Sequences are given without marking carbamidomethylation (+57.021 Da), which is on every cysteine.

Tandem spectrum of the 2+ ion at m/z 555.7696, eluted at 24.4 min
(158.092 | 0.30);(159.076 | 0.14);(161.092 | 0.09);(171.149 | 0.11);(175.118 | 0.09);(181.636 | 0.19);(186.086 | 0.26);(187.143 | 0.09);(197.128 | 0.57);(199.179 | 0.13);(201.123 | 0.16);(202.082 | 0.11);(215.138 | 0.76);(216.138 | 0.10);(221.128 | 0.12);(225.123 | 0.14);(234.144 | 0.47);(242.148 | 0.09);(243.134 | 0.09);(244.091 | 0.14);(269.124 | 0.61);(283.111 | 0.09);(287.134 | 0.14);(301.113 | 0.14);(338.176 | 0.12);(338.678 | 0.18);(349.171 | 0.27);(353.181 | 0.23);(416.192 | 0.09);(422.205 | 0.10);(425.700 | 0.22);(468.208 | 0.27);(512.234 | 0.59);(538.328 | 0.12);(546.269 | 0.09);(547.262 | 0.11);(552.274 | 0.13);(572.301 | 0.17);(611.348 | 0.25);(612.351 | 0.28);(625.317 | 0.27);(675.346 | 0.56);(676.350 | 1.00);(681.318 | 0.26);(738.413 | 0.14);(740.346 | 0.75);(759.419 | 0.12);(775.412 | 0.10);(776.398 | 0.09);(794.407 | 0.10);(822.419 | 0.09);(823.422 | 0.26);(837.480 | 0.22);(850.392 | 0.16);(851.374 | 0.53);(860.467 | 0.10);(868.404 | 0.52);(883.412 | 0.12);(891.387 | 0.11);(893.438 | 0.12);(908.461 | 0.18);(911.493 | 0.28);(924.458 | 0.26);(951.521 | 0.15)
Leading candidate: EIQDLYDSK
Assignment confidence: 99%
Mods: none; Chemical formula: C48H75N11O19; Theoretical neutral mass: 1109.5241 Da; Error: +0.5 ppm; Intensity explained: 35%; Bond coverage: 6 of 8; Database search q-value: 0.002; From protein: Protein MLP1 (MLP1, Q02455); Position in protein: 664-672; Measured neutral mass: 1109.525 Da; Residues whose order the peaks leave open: E1-I2, S8-K9
Annotated peaks: {"y2": 234.144, "y3": 349.171, "y4": 512.234, "y5": 625.317, "y6": 740.346, "y7": 868.404, "b2": 243.134, "y7-H2O": 850.392, "y7-NH3": 851.374, "y7-H2O 2+": 425.700, "b2-H2O": 225.123, "b3-H2O": 353.181, "b4-H2O": 468.208, "a2": 215.138}

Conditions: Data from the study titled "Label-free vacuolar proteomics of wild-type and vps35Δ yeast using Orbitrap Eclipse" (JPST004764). The origin of the sample is Saccharomyces cerevisiae. Recorded for this sample: strain: BY4741; material: isolated vacuoles; genotype: vps35 deletion; time: stationary phase. Cleaved with trypsin. The peptide ions were fragmented by HCD; the mass spectrometer was Orbitrap Eclipse.